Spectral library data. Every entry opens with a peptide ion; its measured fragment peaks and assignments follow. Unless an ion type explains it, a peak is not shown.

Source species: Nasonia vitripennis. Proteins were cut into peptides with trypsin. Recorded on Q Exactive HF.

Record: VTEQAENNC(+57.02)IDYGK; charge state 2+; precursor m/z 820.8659
129.102	947	y1-H2O
130.086	155	y1-NH3
136.075	121	immonium Y
147.112	199	y1
173.128	215	a2
183.114	300	b2-H2O
186.122	102	y2-H2O
201.122	156	b2
204.134	999	y2
312.153	167	b3-H2O
359.152	133	int TEQ
367.196	508	y3
458.224	141	b4
482.223	783	y4
869.382	159	y7
983.411	440	y8
1112.477	770	y9
1183.497	970	y10
1294.534	206	y11-NH3
1311.562	177	y11
1440.595	145	y12
Posterior probability: 99%

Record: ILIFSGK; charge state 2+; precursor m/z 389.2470
84.081	114	immonium K-NH3
86.097	999	immonium L/I
120.081	331	immonium F
129.102	199	y1-H2O
130.086	63	y1-NH3
147.112	133	y1
186.124	29	y2-H2O
199.180	317	a2
204.134	147	y2
217.097	18	int FS-H2O
227.175	134	b2
233.165	32	int IF-CO
235.107	190	int FS
261.159	21	int IF
291.166	157	y3
438.234	115	y4
551.317	166	y5
664.400	39	y6
Posterior probability: 99%

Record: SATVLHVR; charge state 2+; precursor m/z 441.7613
72.081	326	immonium V
74.061	287	immonium T
86.097	999	immonium L/I
110.071	288	immonium H
131.081	544	a2
159.076	439	b2
173.091	35	int AT
173.128	334	int TV-CO
175.119	317	y1
201.123	185	int TV
242.113	249	b3-H2O
260.123	220	b3
262.667	180	y4^2
274.187	131	y2
312.202	104	y5^2
341.184	118	b4-H2O
353.721	160	y6-H2O^2
362.726	235	y6^2
389.241	51	y7-H2O^2
411.245	408	y3
507.299	32	y4-NH3
524.330	783	y4
623.399	191	y5
724.447	184	y6
Posterior probability: 99%